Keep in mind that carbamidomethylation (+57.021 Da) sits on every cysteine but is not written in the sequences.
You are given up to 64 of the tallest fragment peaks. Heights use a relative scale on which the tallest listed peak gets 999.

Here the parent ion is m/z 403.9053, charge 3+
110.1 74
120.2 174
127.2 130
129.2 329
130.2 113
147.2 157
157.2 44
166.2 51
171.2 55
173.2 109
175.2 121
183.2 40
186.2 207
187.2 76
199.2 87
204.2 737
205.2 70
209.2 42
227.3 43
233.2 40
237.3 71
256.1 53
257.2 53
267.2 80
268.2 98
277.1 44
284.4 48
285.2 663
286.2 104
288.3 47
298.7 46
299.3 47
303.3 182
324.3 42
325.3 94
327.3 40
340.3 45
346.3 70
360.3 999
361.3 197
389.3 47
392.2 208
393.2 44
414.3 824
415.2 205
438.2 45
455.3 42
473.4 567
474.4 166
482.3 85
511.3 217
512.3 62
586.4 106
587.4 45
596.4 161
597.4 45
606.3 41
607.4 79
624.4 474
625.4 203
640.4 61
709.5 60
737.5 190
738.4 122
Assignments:
* 110.1 = immonium H
* 120.2 = immonium F
* 129.2 = y(1)-18
* 147.2 = y(1)
* 186.2 = y(2)-18
* 204.2 = y(2)
* 237.3 = y(5)(2+)
* 256.1 = b(4)(2+)
* 257.2 = a(2)
* 267.2 = b(2)-18
* 285.2 = b(2)
* 303.3 = y(3)
* 360.3 = y(4)
* 361.3 = y(4) M+1
* 414.3 = b(3)
* 415.2 = b(3) M+1
* 473.4 = y(5)
* 474.4 = y(5) M+1
* 511.3 = b(4)
* 512.3 = b(4) M+1
* 586.4 = y(6)
* 587.4 = y(6) M+1
* 606.3 = b(5)-18
* 624.4 = b(5)
* 625.4 = b(5) M+1
* 737.5 = b(6)
Candidate sequences:
1. FHEPLIIGVGK | 99%
Elemental formula: C58H92N14O14; Monoisotopic mass: 1208.6917 Da; Error: +1.9 ppm; Intensity explained: 72%; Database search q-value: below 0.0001; Protein: Glutamine--fructose-6-phosphate aminotransferase [isomerizing] (Nmar_0323, A9A435); Residues: 174-184

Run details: The origin of the sample is Nitrosopumilus maritimus SCM1. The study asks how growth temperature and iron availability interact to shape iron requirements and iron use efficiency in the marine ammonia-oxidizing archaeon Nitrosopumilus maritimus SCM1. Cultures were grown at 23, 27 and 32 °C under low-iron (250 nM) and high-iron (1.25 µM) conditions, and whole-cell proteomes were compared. The sample: strain: SCM1; material: whole cells; medium: trace metal clean medium with 1 mM ammonia. Digestion protease: trypsin. Data acquired on Orbitrap Fusion. Fragments were measured at unit resolution, so match them within 0.5 m/z.